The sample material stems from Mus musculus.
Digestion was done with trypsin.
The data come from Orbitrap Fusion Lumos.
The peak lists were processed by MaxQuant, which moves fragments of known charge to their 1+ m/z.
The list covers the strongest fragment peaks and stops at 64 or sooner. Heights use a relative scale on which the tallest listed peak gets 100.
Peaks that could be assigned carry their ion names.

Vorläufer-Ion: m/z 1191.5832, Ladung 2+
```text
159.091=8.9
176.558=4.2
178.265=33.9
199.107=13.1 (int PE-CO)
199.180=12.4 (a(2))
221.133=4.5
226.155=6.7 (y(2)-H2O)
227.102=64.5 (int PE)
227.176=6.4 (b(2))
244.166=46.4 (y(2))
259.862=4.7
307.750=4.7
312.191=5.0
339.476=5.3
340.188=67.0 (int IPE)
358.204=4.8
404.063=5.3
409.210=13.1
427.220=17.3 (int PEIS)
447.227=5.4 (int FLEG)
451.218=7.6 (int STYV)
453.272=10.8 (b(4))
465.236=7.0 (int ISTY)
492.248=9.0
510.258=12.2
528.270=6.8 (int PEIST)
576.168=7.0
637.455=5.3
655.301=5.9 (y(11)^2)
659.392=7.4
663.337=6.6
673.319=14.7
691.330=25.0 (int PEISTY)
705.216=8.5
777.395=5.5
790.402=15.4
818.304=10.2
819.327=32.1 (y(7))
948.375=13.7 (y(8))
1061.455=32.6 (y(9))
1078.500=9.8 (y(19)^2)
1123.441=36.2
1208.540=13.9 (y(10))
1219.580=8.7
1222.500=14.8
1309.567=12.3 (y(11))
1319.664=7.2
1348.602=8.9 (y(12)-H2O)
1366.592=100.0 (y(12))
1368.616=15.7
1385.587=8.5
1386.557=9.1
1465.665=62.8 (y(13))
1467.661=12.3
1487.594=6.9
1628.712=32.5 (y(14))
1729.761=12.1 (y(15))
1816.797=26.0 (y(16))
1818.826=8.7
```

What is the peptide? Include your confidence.
IIPEISTYVGTFLEGC[Carbamidomethyl]QDDPK
Estimated probability: 0.99

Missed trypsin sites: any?
None present.

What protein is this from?
Myb-binding protein 1A (Mybbp1a, Q7TPV4), residues 346 to 366.

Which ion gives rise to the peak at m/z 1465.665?
You are looking at y(13) at m/z 1465.665, which corresponds to the last 13 residues (VGTFLEGCQDDPK), charge 1+.

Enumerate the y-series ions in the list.
y2, y7, y8, y9, y10, y11, y12, y13, y14, y15, y16 and y19.